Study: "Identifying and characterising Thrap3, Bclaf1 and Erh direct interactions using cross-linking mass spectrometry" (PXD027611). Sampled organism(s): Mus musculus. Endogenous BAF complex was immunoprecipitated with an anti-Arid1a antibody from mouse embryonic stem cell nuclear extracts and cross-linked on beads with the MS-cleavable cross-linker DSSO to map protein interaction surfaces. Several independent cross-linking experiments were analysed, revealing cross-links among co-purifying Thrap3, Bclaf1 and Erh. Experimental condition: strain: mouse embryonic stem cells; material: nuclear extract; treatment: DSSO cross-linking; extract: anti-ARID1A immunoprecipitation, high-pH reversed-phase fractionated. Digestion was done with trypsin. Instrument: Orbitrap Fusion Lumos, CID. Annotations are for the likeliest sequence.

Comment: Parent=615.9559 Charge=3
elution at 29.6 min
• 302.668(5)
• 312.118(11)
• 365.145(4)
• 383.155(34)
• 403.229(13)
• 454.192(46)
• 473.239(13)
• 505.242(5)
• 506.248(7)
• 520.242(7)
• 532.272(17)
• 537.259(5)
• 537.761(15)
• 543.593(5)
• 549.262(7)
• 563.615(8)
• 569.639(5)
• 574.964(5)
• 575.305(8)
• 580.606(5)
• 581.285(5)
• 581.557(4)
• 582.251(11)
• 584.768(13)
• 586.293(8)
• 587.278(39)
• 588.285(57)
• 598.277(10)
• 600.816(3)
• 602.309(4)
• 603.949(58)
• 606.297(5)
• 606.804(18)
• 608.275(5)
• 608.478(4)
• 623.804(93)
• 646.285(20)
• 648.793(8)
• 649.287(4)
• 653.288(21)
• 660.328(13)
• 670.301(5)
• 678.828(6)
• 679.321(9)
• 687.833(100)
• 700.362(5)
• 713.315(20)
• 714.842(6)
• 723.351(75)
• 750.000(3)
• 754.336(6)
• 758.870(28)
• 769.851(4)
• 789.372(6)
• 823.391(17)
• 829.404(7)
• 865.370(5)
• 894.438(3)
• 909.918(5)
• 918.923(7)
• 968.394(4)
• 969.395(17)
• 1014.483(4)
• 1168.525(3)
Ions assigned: [(403.229, "y3 +IDR"), (532.272, "y4 +E"), (660.328, "y5 +Q"), (789.372, "y6 +E"), (473.239, "y7++ +R"), (537.761, "y8++ +E"), (588.285, "y9++ +T"), (623.804, "y10++ +A"), (687.833, "y11++ +Q"), (723.351, "y12++ +A"), (758.870, "y13++ +A"), (506.248, "y13+++"), (823.391, "y14++ +E"), (549.262, "y14+++"), (678.828, "y11-H2O++"), (679.321, "y11-NH3++"), (714.842, "y12-NH3++"), (312.118, "b3-H2O"), (383.155, "b4-H2O"), (454.192, "b5-H2O"), (582.251, "b6-H2O"), (653.288, "b7-H2O"), (754.336, "b8-H2O"), (520.242, "b10-H2O++"), (1168.525, "b11-H2O"), (584.768, "b11-H2O++"), (648.793, "b12-H2O++"), (649.287, "b12-NH3++"), (713.315, "b13-H2O++"), (769.851, "b14-H2O++")]
Leading candidate: EAEAAQATEREQEIDR - 0.99
Formula: C73H120N24O32 | Calculated mass: 1844.8500 Da | Precursor error: -2.3 ppm | Bond coverage: 12 of 15 | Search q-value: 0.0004 | Order taken from the database: E1-A2, I14-R16